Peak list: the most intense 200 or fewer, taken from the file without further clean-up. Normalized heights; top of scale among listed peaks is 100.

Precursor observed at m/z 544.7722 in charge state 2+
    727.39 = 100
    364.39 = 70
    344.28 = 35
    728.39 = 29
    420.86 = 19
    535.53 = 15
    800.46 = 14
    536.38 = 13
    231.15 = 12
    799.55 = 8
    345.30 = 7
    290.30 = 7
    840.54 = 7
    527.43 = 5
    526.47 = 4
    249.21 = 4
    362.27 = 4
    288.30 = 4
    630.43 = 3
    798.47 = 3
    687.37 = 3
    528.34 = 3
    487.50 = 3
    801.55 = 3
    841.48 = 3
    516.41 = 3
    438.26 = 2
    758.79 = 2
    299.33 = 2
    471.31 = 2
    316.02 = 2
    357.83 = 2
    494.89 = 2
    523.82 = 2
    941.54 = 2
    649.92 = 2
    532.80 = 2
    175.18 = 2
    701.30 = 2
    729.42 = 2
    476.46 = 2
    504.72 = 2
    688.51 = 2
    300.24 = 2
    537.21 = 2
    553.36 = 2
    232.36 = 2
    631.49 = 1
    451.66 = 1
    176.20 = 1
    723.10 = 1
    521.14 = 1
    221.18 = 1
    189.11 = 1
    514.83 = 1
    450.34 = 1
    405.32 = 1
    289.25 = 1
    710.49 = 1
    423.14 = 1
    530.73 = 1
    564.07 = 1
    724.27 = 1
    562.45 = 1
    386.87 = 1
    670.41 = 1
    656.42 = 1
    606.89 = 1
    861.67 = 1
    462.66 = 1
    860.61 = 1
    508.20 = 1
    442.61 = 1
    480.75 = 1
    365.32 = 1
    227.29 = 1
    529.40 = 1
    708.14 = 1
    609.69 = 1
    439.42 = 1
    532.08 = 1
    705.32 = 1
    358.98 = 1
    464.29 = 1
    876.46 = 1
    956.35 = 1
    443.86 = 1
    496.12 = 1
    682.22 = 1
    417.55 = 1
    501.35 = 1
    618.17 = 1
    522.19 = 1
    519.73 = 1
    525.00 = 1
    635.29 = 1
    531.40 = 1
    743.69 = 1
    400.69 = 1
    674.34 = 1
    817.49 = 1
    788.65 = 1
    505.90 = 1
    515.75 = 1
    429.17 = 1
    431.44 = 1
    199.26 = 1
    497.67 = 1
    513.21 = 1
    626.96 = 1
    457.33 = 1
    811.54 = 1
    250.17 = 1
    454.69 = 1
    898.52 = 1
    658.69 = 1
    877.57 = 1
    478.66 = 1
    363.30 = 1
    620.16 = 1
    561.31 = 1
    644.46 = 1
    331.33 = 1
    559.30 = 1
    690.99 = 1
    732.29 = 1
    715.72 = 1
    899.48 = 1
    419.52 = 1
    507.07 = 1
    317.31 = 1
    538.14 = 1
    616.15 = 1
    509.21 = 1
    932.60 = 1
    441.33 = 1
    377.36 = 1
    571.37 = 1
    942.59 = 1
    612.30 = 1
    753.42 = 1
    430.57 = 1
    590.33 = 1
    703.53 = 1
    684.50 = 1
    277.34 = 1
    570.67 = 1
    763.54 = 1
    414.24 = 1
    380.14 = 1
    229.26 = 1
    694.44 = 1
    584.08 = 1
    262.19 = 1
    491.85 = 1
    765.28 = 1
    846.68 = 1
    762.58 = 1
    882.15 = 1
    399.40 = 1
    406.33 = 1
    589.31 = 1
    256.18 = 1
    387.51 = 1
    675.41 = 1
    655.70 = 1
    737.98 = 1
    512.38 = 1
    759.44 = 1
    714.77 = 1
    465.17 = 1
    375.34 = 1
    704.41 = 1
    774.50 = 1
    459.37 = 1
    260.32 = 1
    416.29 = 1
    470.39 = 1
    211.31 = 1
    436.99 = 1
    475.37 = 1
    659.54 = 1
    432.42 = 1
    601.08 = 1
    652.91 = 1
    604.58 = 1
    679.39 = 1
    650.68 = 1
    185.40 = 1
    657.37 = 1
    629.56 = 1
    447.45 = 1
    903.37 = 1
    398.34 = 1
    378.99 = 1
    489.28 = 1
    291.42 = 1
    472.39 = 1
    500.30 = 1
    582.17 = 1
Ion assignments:
290.30 y(2)
630.43 y(5)
727.39 y(6)
364.39 y(6) 2+
840.54 y(7)
420.86 y(7) 2+
471.31 y(8) 2+
249.21 b(2)
362.27 b(3)
799.55 b(7)
516.41 y(4)-NH3
231.15 b(2)-H2O
344.28 b(3)-H2O
535.53 precursor-H2O 2+
363.30 b(3) 13C
631.49 y(5) 13C
728.39 y(6) 13C
841.48 y(7) 13C
Possible sequences:
  FTIPPQDDR: 0.99
Chemical formula: C48H73N13O16
Calculated mass: 1087.5298 Da
Matched intensity: 60%
Cleavages seen: 5 of 8
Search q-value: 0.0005
Measured neutral mass: 1087.530 Da

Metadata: The study's record names Bathymodiolus thermophilus and Bathymodiolus azoricus. Experimental condition: material: gill tissue. Digest: trypsin. Fragment masses are of low resolution, good to about 0.5 m/z.